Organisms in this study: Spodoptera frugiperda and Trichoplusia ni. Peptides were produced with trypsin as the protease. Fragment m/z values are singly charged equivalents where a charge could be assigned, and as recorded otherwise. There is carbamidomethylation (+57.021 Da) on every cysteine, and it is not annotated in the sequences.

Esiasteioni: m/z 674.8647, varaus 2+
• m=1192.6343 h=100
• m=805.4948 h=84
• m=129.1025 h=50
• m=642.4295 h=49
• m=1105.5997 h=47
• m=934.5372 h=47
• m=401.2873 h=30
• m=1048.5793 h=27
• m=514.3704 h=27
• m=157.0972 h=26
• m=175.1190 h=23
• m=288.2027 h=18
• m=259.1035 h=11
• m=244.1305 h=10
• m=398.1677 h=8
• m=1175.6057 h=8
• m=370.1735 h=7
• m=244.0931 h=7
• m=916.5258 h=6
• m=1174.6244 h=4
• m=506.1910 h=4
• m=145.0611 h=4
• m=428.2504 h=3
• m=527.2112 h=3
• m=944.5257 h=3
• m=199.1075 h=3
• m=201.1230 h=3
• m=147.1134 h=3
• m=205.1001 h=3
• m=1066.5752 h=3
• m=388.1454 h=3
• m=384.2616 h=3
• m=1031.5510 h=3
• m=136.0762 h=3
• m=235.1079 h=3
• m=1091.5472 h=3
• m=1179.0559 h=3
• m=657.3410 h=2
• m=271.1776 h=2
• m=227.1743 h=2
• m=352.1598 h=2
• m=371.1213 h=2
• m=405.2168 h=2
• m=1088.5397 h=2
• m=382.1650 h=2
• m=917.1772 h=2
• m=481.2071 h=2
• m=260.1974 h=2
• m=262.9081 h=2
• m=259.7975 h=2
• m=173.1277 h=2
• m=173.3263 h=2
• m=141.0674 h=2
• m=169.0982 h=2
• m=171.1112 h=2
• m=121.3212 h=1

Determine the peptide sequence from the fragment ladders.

Precursor m/z 674.8647, charge 2+, neutral mass 1347.715 Da.

The y-ion series, read from the C-terminus, with a start of 19.018 (water plus a proton):
y1 175.1190: +156.1012 = R
y2 288.2027: +113.0837 = L/I
y3 401.2873: +113.0846 = L/I
y4 514.3704: +113.0831 = L/I
y5 642.4295: +128.0591 = Q
y6 805.4948: +163.0653 = Y
y7 934.5372: +129.0424 = E
y8 1048.5793: +114.0421 = N
y9 1105.5997: +57.0204 = G
y10 1192.6343: +87.0346 = S
Delta (MH+ - last y): 156.09 = perhaps R, or G + V (order unknown)

The b series is read from the N-terminus and starts from a proton (1.007):
b? 157.0972: +156.0899 = perhaps R, or G + V (order unknown)
b? 244.1305: +87.0333 = S

Combined: (156.0899 Da)SGNEYQLLLR. These steps give only the mass of each gap. Leu and Ile weigh the same, so both are written L.

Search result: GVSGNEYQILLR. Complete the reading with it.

156.0899: GV, 156.090 by calculation
The whole peptide comes to 1347.715 Da, against 1347.715 measured.

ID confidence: secure, 99%
Peaks accounted for: {"175.1190": "y1", "288.2027": "y2", "401.2873": "y3", "514.3704": "y4", "642.4295": "y5", "805.4948": "y6", "934.5372": "y7", "1048.5793": "y8", "1105.5997": "y9", "1192.6343": "y10", "157.0972": "b2", "244.1305": "b3", "271.1776": "y2-NH3", "384.2616": "y3-NH3", "916.5258": "y7-H2O", "1031.5510": "y8-NH3", "1175.6057": "y10-NH3", "398.1677": "b5-NH3", "527.2112": "b6-NH3", "129.1025": "a2", "145.0611": "int(SG)", "227.1743": "int(IL)", "244.0931": "int(NE)", "259.1035": "int(SGN)", "388.1454": "int(SGNE)", "405.2168": "int(YQI)", "136.0762": "imm. Y"}